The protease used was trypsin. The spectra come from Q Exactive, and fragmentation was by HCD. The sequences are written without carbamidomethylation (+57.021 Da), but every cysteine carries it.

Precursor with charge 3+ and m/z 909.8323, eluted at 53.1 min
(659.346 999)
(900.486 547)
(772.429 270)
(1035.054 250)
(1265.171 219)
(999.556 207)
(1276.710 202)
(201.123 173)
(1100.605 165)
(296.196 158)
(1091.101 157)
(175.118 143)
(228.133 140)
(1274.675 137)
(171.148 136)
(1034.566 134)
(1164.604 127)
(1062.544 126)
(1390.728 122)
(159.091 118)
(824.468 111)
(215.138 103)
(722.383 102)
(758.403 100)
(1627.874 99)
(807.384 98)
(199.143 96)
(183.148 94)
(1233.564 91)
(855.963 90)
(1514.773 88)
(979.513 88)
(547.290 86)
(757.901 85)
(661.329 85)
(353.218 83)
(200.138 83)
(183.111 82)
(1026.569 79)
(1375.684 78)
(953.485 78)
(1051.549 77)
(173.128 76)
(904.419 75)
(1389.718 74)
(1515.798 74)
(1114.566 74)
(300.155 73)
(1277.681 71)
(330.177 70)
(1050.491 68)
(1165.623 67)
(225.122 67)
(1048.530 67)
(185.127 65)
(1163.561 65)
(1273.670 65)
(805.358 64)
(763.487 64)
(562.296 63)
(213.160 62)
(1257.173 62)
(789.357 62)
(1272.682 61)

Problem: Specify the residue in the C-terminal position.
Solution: R = arginine.

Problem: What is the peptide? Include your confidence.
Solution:
#1 VVSNFIAQAIRDEALTVQLPGTQTR (0.99)

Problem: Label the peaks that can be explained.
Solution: y6 (659.346), y8 (900.486), y7 (772.429), y23^2 (1265.171), y9 (999.556), int TV (201.123), y10 (1100.605), y20^2 (1091.101), y1 (175.118), int VQ (228.133), a2 (171.148), y19^2 (1034.566), int LT (215.138), b13^2 (722.383), b14^2 M+1 (758.403), b15 (1627.874), b2 (199.143), b16-H2O^2 (855.963), b5 (547.290), b14^2 (757.901), int VQ-CO (200.138), int TV-H2O (183.111), b10-NH3 (1026.569), int TV-CO (173.128), y6^2 (330.177), int IA (185.127), y5 (562.296)

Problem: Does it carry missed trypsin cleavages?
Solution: It contains 1, located after R11.

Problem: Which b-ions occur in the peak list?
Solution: b2, b5, b13, b14 and b15.